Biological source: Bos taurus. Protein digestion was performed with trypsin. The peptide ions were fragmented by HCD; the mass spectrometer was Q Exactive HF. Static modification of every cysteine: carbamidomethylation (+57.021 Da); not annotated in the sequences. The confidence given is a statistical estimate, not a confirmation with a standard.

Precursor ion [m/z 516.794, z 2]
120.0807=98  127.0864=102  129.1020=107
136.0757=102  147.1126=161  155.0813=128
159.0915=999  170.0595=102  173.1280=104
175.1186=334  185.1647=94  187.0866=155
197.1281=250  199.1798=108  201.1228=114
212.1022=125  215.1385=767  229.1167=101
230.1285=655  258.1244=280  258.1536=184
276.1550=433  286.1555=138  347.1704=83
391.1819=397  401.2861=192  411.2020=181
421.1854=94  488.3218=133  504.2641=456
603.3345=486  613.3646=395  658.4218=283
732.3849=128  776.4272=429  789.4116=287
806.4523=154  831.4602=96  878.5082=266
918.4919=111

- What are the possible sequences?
  GPGYGILSIR (0.98)

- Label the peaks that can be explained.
  127.0864: a2 | 136.0757: immonium Y | 155.0813: b2 | 175.1186: y1 | 212.1022: b3 | 488.3218: y4 | 658.4218: y6 | 878.5082: y8
Further peaks fit a co-eluting peptide: ELWVIDEK [z=2] - 147.1126: y1 | 276.1550: y2 | 391.1819: y3 | 504.2641: y4 | 603.3345: y5 | 789.4116: y6